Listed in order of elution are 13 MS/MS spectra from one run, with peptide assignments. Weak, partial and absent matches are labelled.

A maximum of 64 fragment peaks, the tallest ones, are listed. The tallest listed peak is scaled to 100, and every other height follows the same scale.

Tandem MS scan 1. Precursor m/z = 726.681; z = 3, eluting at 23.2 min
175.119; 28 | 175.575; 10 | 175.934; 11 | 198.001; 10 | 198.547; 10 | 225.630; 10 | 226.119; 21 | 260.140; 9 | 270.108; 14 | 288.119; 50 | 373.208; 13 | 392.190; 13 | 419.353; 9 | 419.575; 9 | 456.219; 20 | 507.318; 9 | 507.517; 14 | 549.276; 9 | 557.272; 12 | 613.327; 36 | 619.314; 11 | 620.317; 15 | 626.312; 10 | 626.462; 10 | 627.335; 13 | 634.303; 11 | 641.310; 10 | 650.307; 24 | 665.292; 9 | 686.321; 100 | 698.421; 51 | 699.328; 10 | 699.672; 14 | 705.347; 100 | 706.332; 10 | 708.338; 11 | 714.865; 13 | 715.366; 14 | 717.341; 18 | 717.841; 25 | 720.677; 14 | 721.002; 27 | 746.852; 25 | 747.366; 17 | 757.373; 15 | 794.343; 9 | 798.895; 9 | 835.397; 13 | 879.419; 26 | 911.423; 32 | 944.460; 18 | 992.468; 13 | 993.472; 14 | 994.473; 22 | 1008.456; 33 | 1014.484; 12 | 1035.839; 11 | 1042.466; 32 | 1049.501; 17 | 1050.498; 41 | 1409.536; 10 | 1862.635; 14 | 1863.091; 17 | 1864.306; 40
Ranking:
  GGTRGQEPQMKETIM(+15.99)NQEK - 90%
Formula: C87H148N28O33S2
Calculated monoisotopic mass: 2177.0205 Da
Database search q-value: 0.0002
Measured neutral mass: 2177.021 Da
Explained peaks: b8++ at 392.190 | b9++ at 456.219 | b6 at 557.272 | y10++ at 634.303 | b12-H2O++ at 641.310 | b12++ at 650.307 | y5 at 665.292 | b7 at 686.321 | parent-CH4SO+++ at 705.347 | parent-H2O+++ at 720.677 | parent-NH3+++ at 721.002 | y12++ at 746.852 | b14++ at 757.373 | y7 at 879.419 | b9 at 911.423 | y8-CH4SO at 944.460 | y8 at 1008.456 | b10 at 1042.466

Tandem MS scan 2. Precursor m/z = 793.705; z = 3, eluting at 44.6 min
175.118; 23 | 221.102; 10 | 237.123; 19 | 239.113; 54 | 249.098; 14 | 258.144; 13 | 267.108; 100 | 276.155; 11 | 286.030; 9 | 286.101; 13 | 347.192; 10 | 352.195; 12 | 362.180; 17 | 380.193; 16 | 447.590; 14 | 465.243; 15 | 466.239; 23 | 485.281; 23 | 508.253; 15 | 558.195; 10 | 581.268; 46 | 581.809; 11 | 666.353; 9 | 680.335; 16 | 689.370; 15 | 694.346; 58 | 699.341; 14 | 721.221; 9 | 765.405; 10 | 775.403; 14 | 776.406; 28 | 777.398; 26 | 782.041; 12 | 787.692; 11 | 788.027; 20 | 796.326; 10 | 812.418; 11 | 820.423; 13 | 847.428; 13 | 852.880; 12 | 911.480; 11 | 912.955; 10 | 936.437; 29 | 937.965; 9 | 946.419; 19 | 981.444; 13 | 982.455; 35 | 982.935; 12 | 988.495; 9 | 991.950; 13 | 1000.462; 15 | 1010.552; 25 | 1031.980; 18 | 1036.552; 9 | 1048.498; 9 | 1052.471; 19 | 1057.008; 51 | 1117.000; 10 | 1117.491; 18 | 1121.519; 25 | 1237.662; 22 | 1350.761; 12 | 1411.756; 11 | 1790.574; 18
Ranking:
  HELQANCYEEVKDRCTLAEK - 99%
Formula: C99H159N29O35S2
Calculated monoisotopic mass: 2378.0995 Da
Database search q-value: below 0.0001
Measured neutral mass: 2378.093 Da
Explained peaks: a2 at 239.113 | b2-H2O at 249.098 | y2-H2O at 258.144 | b2 at 267.108 | y2 at 276.155 | y3 at 347.192 | a3 at 352.195 | b3-H2O at 362.180 | b3 at 380.193 | b4 at 508.253 | y10++ at 581.809 | parent-H2O+++ at 787.692 | parent-NH3+++ at 788.027 | b7 at 796.326 | y7 at 820.423 | y16++ at 936.437 | y17-NH3++ at 991.950 | y17++ at 1000.462 | y18-NH3++ at 1048.498 | b18++ at 1052.471 | y18++ at 1057.008 | b19++ at 1117.000 | y19++ at 1121.519

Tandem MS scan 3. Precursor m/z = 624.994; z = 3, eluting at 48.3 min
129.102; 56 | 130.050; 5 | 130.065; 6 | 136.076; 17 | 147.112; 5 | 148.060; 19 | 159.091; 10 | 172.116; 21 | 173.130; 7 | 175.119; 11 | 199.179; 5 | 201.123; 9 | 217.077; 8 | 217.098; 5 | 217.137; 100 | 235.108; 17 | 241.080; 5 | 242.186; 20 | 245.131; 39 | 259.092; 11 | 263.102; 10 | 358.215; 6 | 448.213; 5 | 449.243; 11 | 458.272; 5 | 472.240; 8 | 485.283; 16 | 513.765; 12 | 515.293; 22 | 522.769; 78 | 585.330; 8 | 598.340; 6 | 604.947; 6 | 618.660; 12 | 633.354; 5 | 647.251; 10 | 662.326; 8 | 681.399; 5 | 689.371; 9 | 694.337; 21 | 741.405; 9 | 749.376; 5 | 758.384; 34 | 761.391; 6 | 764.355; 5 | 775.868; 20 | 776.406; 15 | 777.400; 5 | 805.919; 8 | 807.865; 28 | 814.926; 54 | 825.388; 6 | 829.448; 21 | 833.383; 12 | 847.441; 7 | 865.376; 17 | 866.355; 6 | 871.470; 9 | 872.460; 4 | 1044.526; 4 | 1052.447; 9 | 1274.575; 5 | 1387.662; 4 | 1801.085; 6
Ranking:
  MILKIDDIRKPGESEE - 99%
Formula: C80H137N21O28S
Calculated monoisotopic mass: 1871.9663 Da
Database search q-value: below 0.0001
Measured neutral mass: 1871.960 Da
Explained peaks: y1-H2O at 130.050 | y1 at 148.060 | a2 at 217.137 | LK internal at 242.186 | b2 at 245.131 | y2-H2O at 259.092 | b3 at 358.215 | KIDD internal at 472.240 | y9-H2O++ at 513.765 | y9++ at 522.769 | y6 at 647.251 | y12++ at 694.337 | y13-H2O++ at 749.376 | y13++ at 758.384 | y14-H2O++ at 805.919 | y14++ at 814.926 | b7 at 829.448 | y15++ at 871.470 | y9 at 1044.526 | y11 at 1274.575 | y12 at 1387.662

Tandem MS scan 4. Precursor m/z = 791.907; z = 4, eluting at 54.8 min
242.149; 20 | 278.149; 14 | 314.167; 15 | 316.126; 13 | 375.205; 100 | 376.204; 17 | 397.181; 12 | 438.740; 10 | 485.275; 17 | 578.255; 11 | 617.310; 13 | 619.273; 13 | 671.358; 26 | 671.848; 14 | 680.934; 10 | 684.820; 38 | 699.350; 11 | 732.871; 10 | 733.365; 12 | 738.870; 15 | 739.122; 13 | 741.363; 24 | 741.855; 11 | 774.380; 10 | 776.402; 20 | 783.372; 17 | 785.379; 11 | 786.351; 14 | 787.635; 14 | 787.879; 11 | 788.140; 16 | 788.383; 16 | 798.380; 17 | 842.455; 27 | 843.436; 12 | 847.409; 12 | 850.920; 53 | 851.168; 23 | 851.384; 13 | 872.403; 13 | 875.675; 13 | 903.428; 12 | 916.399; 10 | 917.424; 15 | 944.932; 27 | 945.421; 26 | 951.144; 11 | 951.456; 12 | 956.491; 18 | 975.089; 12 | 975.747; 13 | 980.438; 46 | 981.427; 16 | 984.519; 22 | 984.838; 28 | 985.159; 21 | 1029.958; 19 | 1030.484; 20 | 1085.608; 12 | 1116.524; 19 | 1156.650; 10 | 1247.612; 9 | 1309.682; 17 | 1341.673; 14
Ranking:
  NVTGHYISPFHDIPLKVNSKEENGIPMK - 90%
Formula: C142H222N38O42S
Calculated monoisotopic mass: 3163.6125 Da
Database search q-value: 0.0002
Measured neutral mass: 3163.599 Da
Explained peaks: y2 at 278.149 | y3 at 375.205 | b12++ at 684.820 | b13++ at 741.363 | b7 at 785.379 | y7 at 788.383 | y15++ at 842.455 | y8 at 917.424 | b9-H2O at 951.456 | y26+++ at 984.519

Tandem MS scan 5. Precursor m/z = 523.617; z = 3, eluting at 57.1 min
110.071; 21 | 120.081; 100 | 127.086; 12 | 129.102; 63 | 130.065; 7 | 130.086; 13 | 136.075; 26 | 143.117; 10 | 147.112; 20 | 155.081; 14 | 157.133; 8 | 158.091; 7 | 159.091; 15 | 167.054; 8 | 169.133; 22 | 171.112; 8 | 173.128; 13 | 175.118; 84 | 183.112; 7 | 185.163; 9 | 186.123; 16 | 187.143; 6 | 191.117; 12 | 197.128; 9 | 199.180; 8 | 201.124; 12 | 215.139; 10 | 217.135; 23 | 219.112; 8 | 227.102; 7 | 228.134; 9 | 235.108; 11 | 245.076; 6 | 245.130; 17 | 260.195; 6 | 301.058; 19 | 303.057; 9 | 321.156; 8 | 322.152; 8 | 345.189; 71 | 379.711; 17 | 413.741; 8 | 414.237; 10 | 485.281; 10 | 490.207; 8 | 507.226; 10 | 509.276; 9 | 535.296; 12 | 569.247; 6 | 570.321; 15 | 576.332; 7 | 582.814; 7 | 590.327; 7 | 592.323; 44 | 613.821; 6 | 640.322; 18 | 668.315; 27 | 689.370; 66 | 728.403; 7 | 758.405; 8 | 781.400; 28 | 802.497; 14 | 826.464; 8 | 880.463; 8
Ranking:
  LCSAHGVLVPGGFGVR - 90%
Formula: C70H113N21O18S
Calculated monoisotopic mass: 1567.8293 Da
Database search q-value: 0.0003
Measured neutral mass: 1567.829 Da
Explained peaks: immonium H at 110.071 | immonium F at 120.081 | PG-CO internal at 127.086 | PG internal at 155.081 | y1-NH3 at 158.091 | VP-CO internal at 169.133 | y1 at 175.118 | VP internal at 197.128 | y7++ at 345.189 | y5 at 535.296 | b6 at 569.247 | y6 at 592.323 | a7 at 640.322 | b7 at 668.315 | y7 at 689.370 | b8 at 781.400 | b9 at 880.463

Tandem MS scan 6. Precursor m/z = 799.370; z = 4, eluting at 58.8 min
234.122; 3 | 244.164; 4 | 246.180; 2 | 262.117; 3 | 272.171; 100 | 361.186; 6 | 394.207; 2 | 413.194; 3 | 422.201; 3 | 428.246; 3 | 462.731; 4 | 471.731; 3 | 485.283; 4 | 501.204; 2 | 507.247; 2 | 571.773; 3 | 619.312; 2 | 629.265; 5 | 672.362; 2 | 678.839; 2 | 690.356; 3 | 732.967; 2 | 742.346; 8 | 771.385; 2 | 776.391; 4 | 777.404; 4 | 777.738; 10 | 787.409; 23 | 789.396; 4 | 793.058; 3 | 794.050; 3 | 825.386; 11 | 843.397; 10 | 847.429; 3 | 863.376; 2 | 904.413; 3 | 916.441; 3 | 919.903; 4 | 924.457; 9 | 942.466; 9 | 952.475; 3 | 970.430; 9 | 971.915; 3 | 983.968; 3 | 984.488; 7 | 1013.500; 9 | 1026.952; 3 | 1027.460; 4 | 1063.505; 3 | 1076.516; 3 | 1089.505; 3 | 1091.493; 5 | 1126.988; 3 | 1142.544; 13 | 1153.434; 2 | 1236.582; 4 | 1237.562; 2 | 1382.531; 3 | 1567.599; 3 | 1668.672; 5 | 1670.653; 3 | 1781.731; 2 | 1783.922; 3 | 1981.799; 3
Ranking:
  AYHEQLTVAEITNACFEPANQM(+15.99)VKCDPR - 90%
Formula: C136H212N38O45S3
Calculated monoisotopic mass: 3193.4631 Da
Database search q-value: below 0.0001
Measured neutral mass: 3193.451 Da
Explained peaks: y2 at 272.171 | b7-H2O++ at 413.194 | b7++ at 422.201 | b8-H2O++ at 462.731 | b8++ at 471.731 | b4 at 501.204 | b9++ at 507.247 | b10++ at 571.773 | b11-H2O++ at 619.312 | b5 at 629.265 | b12++ at 678.839 | b6 at 742.346 | b14++ at 771.385 | b7-H2O at 825.386 | b7 at 843.397 | y16++ at 919.903 | b8-H2O at 924.457 | b8 at 942.466 | y17++ at 970.430 | b9 at 1013.500 | y18++ at 1026.952 | y18++ isotope at 1027.460 | y19++ at 1091.493 | y20++ at 1126.988 | b10 at 1142.544

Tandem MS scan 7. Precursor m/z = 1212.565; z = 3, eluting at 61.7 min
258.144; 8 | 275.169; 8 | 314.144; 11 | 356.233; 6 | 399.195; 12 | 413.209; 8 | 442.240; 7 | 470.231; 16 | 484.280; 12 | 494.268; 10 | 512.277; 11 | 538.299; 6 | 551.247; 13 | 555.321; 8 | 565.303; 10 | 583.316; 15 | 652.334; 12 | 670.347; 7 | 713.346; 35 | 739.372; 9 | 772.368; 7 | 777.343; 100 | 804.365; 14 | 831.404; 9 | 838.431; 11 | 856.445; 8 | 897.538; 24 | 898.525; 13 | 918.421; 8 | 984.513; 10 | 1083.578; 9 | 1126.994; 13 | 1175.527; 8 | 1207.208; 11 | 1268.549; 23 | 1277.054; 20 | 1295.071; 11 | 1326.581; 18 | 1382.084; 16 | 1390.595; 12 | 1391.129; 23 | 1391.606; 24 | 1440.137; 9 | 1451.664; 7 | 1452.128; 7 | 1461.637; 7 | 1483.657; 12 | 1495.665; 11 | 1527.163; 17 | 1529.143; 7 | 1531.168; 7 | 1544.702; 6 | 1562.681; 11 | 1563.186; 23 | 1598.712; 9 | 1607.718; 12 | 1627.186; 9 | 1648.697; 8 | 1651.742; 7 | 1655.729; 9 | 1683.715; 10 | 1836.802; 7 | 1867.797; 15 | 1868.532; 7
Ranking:
  IGVGGGAASSVQVQGDNTSDLDFGAVQRGDPEM(+15.99)EQK - 90%
Formula: C149H239N45O59S
Calculated monoisotopic mass: 3634.6805 Da
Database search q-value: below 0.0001
Measured neutral mass: 3634.673 Da
Explained peaks: y2-NH3 at 258.144 | y2 at 275.169 | QVQG internal at 413.209 | a7 at 484.280 | b7-H2O at 494.268 | b7 at 512.277 | y4 at 551.247 | a8 at 555.321 | b8-H2O at 565.303 | b8 at 583.316 | b9-H2O at 652.334 | b9 at 670.347 | b10-H2O at 739.372 | y14-CH4SO++ at 772.368 | y6 at 777.343 | y14++ at 804.365 | b11-H2O at 838.431 | b11 at 856.445 | y16++ at 918.421 | b12 at 984.513 | b13 at 1083.578 | y20++ at 1126.994 | y21-H2O++ at 1175.527 | y23-NH3++ at 1268.549 | y23++ at 1277.054 | y24++ at 1326.581 | y25-NH3++ at 1382.084 | y25++ at 1390.595 | y26++ at 1440.137 | y27-CH4SO++ at 1451.664 | y27++ at 1483.657 | y28++ at 1527.163 | y29++ at 1562.681 | y29++ isotope at 1563.186 | y14 at 1607.718 | y33-CH4SO++ at 1651.742 | y33++ at 1683.715

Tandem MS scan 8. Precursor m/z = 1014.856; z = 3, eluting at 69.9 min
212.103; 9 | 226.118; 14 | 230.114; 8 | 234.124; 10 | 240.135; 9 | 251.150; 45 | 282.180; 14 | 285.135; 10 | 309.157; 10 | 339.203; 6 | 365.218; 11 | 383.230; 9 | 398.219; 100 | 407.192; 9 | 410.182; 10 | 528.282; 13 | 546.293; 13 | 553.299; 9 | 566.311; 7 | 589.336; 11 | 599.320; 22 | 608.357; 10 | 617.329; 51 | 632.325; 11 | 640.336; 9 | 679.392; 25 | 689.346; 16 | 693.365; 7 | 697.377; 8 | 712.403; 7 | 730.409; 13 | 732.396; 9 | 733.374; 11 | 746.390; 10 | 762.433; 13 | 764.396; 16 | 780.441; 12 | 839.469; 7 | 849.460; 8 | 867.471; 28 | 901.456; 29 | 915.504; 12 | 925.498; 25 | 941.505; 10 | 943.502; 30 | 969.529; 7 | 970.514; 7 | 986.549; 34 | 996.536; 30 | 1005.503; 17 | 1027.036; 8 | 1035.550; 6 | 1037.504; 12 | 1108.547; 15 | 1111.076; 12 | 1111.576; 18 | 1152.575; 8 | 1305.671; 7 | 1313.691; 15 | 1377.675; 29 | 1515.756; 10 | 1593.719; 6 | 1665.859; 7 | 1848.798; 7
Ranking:
  GTLKGHNGWVTQIATTPQFPDM(+15.99)ILSASR - 60%
  none of these - 40%
Measured neutral mass: 3041.546 Da
Explained peaks: b4-NH3 at 383.230 | b12++ at 640.336 | y12++ at 689.346 | b14++ at 732.396 | y9-CH4SO at 941.505 | y9 at 1005.503 | y10 at 1152.575 | y12-CH4SO at 1313.691 | y12 at 1377.675 | b16 at 1665.859

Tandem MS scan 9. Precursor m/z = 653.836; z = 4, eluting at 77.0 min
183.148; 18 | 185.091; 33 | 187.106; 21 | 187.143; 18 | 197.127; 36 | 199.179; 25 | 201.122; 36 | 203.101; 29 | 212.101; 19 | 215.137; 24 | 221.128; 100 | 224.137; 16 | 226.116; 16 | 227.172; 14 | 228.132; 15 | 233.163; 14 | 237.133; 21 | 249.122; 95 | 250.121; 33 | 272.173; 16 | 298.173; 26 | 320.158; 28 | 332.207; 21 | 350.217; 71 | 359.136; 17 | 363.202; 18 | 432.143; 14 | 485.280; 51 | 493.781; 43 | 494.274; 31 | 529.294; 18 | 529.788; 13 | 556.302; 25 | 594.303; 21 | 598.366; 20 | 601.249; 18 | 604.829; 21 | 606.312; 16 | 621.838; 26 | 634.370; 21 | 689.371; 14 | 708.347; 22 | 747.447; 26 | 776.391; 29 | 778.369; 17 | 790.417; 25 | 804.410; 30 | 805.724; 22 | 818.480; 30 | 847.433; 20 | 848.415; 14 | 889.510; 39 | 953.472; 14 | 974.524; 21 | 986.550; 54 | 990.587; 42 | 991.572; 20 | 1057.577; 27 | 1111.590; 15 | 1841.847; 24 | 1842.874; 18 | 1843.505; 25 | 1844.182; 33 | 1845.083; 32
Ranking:
  HVIPM(+15.99)NPNTDDLFKAVGDGIVLCK - 90%
Formula: C115H186N30O35S2
Calculated monoisotopic mass: 2611.3138 Da
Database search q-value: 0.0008
Measured neutral mass: 2611.315 Da
Explained peaks: b4-H2O++ at 215.137 | b4++ at 224.137 | b2 at 237.133 | y2 at 250.121 | b3-H2O at 332.207 | b3 at 350.217 | y3 at 363.202 | b5 at 594.303 | b6 at 708.347 | y8 at 804.410 | y16++ at 847.433 | y10 at 974.524

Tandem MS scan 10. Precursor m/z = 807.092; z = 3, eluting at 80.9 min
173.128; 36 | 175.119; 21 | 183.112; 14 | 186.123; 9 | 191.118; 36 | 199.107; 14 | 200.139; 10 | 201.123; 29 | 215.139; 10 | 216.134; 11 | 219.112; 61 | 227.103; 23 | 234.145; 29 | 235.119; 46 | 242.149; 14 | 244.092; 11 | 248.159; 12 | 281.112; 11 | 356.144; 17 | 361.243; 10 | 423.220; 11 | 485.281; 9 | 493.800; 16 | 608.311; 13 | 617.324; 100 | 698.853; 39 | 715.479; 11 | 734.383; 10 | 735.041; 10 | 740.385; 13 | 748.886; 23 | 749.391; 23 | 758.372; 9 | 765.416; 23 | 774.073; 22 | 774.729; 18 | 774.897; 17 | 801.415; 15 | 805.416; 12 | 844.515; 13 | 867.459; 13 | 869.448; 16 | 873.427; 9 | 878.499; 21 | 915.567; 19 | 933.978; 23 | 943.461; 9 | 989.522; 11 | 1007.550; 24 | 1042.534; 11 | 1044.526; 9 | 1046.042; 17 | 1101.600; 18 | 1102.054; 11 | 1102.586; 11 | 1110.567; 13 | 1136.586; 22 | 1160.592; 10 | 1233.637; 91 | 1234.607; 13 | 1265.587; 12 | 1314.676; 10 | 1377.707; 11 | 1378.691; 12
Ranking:
  VTQDELKEVFEDAAEIRLVSK - 99%
Formula: C106H175N27O37
Calculated monoisotopic mass: 2418.2642 Da
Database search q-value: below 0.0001
Measured neutral mass: 2418.254 Da
Explained peaks: a2 at 173.128 | b2-H2O at 183.112 | b2 at 201.123 | y4-NH3++ at 215.139 | y2-H2O at 216.134 | y2 at 234.145 | y9-NH3++ at 485.281 | y9++ at 493.800 | y6 at 715.479 | y19+++ at 740.385 | parent-NH3+++ at 801.415 | y7 at 844.515 | y15++ at 867.459 | y8 at 915.567 | b8 at 943.461 | b9 at 1042.534 | y18++ at 1046.042 | y10 at 1101.600 | y20++ at 1160.592 | y12 at 1377.707
Probable co-eluting peptide: AFYPEEISSMVLTK, charge 2, m/z 807.91; its peaks: b2 at 219.112 | y2 at 248.159 | y3 at 361.243 | y7 at 765.416 | y8 at 878.499 | y10 at 1136.586 | y11 at 1233.637

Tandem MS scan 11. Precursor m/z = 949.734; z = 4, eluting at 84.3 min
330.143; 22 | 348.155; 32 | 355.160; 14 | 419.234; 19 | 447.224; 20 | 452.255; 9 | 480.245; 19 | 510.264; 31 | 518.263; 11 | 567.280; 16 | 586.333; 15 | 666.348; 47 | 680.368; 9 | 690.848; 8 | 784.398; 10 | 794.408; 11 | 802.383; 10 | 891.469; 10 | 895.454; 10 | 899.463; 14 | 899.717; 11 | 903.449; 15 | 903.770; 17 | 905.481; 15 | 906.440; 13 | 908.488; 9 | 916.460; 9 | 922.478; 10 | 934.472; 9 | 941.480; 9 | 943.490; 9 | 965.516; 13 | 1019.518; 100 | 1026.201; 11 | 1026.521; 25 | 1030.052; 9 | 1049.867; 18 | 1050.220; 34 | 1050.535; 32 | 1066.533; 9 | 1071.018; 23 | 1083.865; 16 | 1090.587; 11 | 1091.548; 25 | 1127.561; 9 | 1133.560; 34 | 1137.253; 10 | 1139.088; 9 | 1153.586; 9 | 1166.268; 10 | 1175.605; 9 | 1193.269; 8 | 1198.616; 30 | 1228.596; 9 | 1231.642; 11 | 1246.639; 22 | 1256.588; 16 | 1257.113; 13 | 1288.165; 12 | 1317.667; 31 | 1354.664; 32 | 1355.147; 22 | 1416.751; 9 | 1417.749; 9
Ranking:
  TTPSYVAFTDTERLIGDAAKNQVALNPQNTVFDAK - 90%
Formula: C167H263N45O56
Calculated monoisotopic mass: 3794.9115 Da
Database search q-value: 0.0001
Measured neutral mass: 3794.907 Da
Explained peaks: PSY-H2O internal at 330.143 | PSY internal at 348.155 | PSYV internal at 447.224 | y4 at 480.245 | y9++ at 510.264 | PSYVA internal at 518.263 | y10++ at 567.280 | y6 at 680.368 | y7 at 794.408 | y8 at 922.478 | b17++ at 934.472 | y26+++ at 943.490 | y9 at 1019.518 | y28+++ at 1026.201 | y29+++ at 1049.867 | y10 at 1133.560 | y31+++ at 1137.253 | y32+++ at 1166.268 | y33+++ at 1198.616 | y11 at 1246.639 | y12 at 1317.667 | y13 at 1416.751 | y13 isotope at 1417.749

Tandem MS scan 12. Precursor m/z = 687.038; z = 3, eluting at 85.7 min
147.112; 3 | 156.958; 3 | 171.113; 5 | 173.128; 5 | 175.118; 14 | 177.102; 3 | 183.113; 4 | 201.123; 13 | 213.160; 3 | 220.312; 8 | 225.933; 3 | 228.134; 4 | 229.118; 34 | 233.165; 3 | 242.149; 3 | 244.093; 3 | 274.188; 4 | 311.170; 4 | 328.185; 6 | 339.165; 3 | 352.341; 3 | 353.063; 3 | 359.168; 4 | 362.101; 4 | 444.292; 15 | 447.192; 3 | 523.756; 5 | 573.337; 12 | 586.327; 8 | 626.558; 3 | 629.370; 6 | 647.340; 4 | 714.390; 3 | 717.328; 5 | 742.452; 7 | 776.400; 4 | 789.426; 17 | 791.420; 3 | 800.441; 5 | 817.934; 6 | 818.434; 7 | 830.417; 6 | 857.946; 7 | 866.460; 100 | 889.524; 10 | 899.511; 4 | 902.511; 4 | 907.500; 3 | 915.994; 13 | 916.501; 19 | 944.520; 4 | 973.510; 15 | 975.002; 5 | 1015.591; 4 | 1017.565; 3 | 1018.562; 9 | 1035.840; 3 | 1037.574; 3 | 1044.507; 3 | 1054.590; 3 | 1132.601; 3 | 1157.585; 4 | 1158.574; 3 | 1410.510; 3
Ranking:
  IDVPANRYDLLCLEGLVR - 99%
Formula: C91H151N25O27S
Calculated monoisotopic mass: 2058.0932 Da
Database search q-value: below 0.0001
Measured neutral mass: 2058.092 Da
Explained peaks: GL internal at 171.113 | y1 at 175.118 | a2 at 201.123 | LV internal at 213.160 | b2 at 229.118 | y2 at 274.188 | b3 at 328.185 | y4 at 444.292 | y5 at 573.337 | y11++ at 647.340 | PANRYD internal at 717.328 | y7 at 789.426 | y14++ at 817.934 | y14++ isotope at 818.434 | y15-NH3++ at 857.946 | y15++ at 866.460 | y8 at 902.511 | y16++ at 915.994 | y16++ isotope at 916.501 | y17++ at 973.510 | y9 at 1015.591 | b9 at 1044.507 | b10 at 1157.585

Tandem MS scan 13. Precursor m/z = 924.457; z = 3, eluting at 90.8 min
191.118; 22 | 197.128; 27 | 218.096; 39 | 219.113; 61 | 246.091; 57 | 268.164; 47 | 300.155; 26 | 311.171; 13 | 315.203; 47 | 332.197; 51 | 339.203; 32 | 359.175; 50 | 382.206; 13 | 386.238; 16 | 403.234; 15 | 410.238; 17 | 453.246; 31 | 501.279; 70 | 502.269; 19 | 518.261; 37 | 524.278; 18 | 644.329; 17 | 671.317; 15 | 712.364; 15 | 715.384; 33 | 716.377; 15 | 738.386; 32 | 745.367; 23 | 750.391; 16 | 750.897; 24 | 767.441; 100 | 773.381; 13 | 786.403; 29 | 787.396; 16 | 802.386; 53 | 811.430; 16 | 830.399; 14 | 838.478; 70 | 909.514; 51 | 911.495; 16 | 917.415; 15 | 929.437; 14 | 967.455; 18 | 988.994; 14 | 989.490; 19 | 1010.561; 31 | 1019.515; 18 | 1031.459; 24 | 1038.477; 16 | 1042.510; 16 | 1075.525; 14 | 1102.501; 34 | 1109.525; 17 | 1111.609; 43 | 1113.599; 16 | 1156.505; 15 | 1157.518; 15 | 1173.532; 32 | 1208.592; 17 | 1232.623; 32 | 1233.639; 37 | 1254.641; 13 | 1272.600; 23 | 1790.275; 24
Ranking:
  NMITGTAPLDGCILVVAANDGPM(+15.99)PQTR - 90%
Formula: C116H195N33O39S3
Calculated monoisotopic mass: 2770.3452 Da
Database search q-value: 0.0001
Measured neutral mass: 2770.349 Da
Explained peaks: a2 at 218.096 | b2 at 246.091 | b3 at 359.175 | y4 at 501.279 | b7-H2O at 671.317 | y7-CH4SO at 738.386 | y6 at 745.367 | y7 at 802.386 | y8 at 917.415 | y9-CH4SO at 967.455 | y9 at 1031.459 | y10 at 1102.501 | b12-H2O at 1156.505 | b12-H2O isotope at 1157.518 | y11 at 1173.532 | y25-H2O++ at 1254.641 | y12 at 1272.600

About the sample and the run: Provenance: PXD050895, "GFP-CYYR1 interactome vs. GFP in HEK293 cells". In terms of species, the sample is from Homo sapiens. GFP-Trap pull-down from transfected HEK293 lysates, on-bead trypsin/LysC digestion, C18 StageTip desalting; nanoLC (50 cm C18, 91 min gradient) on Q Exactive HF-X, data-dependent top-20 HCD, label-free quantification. Enzymatic digestion was performed using trypsin. Spectra from Q Exactive HF-X, fragmentation method HCD.